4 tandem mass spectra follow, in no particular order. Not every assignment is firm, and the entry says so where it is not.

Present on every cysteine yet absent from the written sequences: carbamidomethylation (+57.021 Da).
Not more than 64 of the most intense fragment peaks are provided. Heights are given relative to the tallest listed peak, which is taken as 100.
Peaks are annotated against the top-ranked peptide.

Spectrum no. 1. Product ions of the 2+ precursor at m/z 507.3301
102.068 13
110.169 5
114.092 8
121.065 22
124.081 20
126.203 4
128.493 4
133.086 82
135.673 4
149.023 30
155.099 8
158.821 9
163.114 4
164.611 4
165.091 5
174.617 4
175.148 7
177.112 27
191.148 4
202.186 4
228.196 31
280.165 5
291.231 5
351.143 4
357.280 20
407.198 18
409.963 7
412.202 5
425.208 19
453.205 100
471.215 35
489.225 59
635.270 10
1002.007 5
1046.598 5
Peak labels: nothing assigned
Peptide call: not identified

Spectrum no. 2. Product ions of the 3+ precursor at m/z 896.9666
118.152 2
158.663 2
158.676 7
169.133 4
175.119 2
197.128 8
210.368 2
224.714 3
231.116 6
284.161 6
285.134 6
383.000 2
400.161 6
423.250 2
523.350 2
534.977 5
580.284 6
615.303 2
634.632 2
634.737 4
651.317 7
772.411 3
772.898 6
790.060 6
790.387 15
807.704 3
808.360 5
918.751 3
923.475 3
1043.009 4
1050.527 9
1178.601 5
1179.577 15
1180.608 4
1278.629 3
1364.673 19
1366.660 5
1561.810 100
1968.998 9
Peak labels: nothing assigned
Peptide call: unidentified

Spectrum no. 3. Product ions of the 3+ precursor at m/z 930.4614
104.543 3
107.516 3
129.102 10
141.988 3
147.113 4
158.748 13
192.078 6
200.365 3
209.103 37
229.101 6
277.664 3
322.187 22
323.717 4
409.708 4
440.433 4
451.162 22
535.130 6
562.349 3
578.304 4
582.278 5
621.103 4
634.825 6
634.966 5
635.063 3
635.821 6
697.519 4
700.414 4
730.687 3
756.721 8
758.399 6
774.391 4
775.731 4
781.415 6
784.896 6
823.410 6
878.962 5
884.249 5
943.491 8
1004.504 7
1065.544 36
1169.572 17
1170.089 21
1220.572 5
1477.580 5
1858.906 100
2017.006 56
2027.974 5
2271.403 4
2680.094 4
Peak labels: nothing assigned
Peptide call: no confident match

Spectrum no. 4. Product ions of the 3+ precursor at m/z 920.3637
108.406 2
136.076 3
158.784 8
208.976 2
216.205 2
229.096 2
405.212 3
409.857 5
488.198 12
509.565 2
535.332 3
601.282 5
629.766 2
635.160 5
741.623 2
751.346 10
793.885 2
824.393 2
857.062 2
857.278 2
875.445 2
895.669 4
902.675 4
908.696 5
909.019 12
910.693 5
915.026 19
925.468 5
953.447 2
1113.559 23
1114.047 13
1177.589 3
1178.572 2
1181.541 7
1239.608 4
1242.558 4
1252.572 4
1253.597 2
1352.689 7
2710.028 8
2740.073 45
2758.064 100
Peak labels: nothing assigned
Peptide call: not identified

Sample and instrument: This one is from Homo sapiens. Peptides were produced with trypsin as the protease. Instrument for these spectra: Q Exactive Plus. Fragment peaks have been charge-reduced to 1+ wherever their charge could be determined.